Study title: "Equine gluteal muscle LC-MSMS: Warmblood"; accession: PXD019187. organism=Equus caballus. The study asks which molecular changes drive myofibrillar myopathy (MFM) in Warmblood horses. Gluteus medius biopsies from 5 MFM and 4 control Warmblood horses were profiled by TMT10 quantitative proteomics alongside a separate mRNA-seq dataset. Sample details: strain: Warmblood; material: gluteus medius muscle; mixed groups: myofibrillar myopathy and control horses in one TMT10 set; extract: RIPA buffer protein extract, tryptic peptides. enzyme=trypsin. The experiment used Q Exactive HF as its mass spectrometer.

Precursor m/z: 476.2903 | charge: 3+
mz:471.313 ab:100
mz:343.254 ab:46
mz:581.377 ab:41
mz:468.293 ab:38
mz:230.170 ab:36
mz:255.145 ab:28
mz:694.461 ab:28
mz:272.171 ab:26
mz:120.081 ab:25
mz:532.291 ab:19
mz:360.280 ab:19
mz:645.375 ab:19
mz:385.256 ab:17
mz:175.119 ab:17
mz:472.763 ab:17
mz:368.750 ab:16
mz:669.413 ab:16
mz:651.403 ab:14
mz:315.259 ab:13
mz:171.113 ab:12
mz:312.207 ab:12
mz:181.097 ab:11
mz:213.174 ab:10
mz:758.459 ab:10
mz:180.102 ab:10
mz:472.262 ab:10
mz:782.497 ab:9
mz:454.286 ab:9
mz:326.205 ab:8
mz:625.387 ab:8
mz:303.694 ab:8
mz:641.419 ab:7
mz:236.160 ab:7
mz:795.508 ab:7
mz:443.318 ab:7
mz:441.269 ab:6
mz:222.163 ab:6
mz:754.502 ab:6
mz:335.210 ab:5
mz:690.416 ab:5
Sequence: [TMT6plex]-IQPTLLM[Oxidation]IPR
Chance of being right: 99%
Chemical formula: C62[13C]4H116N15[15N]O16S
Calculated mass: 1425.8580 Da
Intensity explained: 72%
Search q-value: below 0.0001
Order taken from the database: P3-T4
Explained peaks:
y1	175.119
y2	272.171
y3	385.256
y4	532.291
y5	645.375
y6	758.459
b1	343.254
b2	471.313
b4	669.413
b5	782.497
y2-NH3	255.145
y4-CH4SO	468.293
y5-CH4SO	581.377
y6-CH4SO	694.461
y7-CH4SO	795.508
b2-NH3	454.286
b4-H2O	651.403
a1	315.259
a2	443.318
a4	641.419
a5	754.502
cleaved tag	230.170